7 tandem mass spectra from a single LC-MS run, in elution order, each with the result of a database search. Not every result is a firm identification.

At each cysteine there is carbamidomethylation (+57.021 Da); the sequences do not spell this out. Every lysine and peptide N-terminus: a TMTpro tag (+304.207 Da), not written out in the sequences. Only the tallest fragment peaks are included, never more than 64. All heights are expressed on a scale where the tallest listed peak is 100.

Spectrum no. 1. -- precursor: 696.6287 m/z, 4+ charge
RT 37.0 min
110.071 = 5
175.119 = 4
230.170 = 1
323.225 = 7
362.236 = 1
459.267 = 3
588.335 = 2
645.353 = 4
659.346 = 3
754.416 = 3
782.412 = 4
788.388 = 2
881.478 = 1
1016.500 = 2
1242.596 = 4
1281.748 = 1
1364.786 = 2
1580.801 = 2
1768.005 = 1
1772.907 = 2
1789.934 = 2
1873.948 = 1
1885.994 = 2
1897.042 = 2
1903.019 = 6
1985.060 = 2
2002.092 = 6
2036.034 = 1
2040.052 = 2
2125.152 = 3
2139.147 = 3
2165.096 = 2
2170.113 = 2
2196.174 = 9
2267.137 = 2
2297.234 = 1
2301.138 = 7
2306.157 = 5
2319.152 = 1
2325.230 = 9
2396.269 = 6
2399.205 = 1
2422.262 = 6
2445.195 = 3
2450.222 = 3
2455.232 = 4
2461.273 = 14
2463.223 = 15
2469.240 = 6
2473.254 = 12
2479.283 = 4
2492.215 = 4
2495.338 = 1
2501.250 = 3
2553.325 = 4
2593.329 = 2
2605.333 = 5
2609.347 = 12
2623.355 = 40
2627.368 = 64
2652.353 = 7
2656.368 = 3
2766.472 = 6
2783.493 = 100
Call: unassigned

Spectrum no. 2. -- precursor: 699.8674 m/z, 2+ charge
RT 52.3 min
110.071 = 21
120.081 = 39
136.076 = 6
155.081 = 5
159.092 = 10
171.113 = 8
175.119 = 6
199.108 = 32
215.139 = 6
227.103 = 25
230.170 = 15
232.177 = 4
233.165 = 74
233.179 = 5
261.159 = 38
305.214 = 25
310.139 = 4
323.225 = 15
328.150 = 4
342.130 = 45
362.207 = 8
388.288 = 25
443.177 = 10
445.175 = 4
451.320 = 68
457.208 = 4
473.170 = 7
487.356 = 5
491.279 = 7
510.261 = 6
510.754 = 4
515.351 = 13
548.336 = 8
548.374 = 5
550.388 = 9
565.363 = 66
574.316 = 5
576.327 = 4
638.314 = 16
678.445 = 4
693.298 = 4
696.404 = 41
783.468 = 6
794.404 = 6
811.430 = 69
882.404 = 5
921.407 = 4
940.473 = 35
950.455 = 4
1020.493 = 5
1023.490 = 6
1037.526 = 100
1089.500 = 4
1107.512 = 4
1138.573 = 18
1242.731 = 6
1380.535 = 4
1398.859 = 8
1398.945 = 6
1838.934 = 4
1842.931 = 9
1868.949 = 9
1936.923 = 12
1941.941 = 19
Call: not identified

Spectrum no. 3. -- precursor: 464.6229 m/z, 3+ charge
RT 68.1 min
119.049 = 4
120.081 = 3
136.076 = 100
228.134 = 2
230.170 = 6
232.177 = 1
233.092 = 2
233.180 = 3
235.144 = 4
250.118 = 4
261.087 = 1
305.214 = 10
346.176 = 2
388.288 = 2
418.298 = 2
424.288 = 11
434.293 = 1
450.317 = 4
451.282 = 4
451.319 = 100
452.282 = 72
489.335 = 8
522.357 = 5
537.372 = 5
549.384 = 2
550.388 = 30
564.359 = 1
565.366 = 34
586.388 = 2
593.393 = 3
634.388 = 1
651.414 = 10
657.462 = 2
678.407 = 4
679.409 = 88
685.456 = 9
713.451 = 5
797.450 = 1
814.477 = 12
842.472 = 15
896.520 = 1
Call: FYLGGVK (30%)
Identified fragments: 120.08 is imm. F; 136.08 is imm. Y; 228.13 is LGG internal; 305.21 is tag ion; 424.29 is a1+; 434.29 is y1-NH3+; 451.32 is y1+; 452.28 is b1+; 550.39 is y2+; 814.48 is a5+; 842.47 is b5+

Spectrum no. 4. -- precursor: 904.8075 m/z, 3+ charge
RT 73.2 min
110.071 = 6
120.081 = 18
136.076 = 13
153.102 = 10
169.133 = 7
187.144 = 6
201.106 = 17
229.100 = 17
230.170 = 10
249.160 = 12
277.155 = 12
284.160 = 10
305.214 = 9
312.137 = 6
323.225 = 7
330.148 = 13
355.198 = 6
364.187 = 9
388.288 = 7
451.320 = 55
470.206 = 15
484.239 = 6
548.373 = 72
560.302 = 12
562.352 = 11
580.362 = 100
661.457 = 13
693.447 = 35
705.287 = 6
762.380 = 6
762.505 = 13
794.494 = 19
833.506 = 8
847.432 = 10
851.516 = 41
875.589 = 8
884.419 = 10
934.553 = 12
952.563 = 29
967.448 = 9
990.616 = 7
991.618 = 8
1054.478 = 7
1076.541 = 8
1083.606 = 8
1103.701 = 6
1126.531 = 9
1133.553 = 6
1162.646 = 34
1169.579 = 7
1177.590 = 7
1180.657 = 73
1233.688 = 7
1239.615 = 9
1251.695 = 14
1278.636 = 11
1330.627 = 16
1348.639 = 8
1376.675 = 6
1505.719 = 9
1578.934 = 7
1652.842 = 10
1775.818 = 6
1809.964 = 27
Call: unknown

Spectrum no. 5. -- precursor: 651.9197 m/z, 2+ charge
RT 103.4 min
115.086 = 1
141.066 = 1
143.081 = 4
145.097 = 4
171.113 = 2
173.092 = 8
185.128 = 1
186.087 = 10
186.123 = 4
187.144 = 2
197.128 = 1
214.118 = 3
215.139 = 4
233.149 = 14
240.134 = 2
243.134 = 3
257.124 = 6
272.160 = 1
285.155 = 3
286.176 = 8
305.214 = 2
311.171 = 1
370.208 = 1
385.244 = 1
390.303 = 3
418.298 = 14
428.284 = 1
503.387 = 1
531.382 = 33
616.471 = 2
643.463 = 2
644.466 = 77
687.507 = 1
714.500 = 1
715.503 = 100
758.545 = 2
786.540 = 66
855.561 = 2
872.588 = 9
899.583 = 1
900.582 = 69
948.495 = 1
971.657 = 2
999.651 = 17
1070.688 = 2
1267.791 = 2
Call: not identified

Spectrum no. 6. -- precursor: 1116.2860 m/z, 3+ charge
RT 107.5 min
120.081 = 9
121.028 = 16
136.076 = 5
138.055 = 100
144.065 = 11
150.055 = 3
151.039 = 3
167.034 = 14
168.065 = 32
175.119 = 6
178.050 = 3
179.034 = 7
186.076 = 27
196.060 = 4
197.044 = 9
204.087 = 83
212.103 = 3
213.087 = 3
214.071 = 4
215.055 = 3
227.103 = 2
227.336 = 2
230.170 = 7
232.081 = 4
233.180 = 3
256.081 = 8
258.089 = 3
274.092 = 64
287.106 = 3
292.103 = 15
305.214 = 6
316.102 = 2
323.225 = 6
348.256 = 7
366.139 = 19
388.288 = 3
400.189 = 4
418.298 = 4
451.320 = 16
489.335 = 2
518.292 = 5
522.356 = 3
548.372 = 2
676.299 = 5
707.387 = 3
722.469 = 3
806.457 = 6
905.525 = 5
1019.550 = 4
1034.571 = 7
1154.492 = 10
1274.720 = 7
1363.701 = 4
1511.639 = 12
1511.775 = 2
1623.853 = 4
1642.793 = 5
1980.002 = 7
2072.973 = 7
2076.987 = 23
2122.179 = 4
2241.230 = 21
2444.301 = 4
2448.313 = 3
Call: no confident match

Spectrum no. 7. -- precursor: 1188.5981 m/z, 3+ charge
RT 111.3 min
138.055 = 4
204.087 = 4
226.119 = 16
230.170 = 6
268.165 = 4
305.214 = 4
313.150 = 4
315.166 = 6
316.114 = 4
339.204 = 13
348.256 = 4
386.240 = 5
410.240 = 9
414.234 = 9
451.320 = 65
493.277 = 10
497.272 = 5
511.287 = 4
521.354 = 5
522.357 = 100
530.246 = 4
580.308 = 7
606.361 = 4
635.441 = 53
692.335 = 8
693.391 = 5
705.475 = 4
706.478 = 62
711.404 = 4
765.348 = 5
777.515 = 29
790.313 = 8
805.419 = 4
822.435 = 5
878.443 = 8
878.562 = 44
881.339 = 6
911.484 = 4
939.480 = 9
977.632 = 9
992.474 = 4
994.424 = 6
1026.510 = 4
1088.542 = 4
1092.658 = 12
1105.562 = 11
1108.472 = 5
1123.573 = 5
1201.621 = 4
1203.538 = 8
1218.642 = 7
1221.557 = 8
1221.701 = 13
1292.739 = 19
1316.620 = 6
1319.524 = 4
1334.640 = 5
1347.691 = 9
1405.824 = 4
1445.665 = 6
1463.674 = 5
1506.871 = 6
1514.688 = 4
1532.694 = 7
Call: not identified

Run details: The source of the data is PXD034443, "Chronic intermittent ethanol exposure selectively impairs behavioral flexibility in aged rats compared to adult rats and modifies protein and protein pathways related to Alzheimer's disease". Sample source (organism): Rattus norvegicus. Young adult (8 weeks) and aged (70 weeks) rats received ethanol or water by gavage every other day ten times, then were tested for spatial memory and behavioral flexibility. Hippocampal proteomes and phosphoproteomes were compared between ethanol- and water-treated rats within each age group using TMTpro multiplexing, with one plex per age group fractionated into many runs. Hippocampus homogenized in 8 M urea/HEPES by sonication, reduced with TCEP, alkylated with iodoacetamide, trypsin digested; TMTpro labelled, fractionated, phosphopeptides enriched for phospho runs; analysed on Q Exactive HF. Sample details: material: hippocampus; time: young adult (8 weeks old at start); tmt mix: ethanol gavage and water gavage rats; fraction: 21. Peptides were generated by digestion with trypsin. Note that the instrument was Q Exactive HF.